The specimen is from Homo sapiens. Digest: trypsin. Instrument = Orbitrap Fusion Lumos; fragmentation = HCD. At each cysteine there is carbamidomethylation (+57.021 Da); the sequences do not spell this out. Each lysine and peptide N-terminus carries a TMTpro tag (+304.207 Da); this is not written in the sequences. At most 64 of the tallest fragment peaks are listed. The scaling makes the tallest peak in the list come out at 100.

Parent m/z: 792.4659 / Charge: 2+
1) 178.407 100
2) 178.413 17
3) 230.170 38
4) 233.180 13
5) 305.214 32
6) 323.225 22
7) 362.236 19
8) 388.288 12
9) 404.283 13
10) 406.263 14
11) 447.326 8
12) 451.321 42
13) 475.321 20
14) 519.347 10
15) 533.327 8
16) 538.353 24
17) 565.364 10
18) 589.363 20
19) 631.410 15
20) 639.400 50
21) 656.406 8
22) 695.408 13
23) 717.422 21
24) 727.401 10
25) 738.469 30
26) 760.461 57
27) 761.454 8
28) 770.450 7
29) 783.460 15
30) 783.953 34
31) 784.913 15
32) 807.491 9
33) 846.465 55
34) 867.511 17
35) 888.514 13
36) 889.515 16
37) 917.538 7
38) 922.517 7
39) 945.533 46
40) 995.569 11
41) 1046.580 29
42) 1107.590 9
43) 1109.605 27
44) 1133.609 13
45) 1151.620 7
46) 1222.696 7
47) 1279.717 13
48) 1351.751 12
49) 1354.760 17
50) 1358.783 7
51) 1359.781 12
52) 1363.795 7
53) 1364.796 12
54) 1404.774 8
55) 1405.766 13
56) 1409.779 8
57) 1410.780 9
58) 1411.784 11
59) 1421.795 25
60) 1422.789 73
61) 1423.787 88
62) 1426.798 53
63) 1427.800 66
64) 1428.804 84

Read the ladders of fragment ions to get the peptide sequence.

Taking the precursor at m/z 792.4659 with its charge of 2+, we get a neutral mass of 1582.917 Da.

y series, read from the C-terminus, starting from water plus a proton (19.018):
y1 451.321: +432.303 = K(+304.21)
y2 538.353: +87.032 = S
y3 639.400: +101.047 = T
y4 738.469: +99.069 = V
y5 867.511: +129.042 = E
y6 995.569: +128.058 = Q
y7 1109.605: +114.036 = N
y8 1222.696: +113.091 = L/I
Subtract the last y ion from the whole peptide (MH+): 361.23 = G with the terminal +304.21

b series | from N-terminus | start H+ (1.007):
b1 362.236: +361.229 = G with the terminal +304.21
b2 475.321: +113.085 = L/I
b3 589.363: +114.042 = N
b4 717.422: +128.059 = Q
b5 846.465: +129.043 = E
b6 945.533: +99.068 = V
b7 1046.580: +101.047 = T
b8 1133.609: +87.029 = S
Remaining mass between the last b ion and MH+ - H2O: 432.30 = K(+304.21)

The match is GLNQEVTSK (calculated mass 1582.918 Da). The masses do not tell L from I, so that choice is not read from the ladders.

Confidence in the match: 99%
Assignments: 305.214 -> whole tag; 362.236 -> b1; 447.326 -> a2; 451.321 -> y1; 475.321 -> b2; 538.353 -> y2; 589.363 -> b3; 639.400 -> y3; 717.422 -> b4; 738.469 -> y4; 783.460 -> parent-H2O++; 783.953 -> parent-NH3++; 846.465 -> b5; 867.511 -> y5; 917.538 -> a6; 945.533 -> b6; 995.569 -> y6; 1046.580 -> b7; 1109.605 -> y7; 1133.609 -> b8; 1222.696 -> y8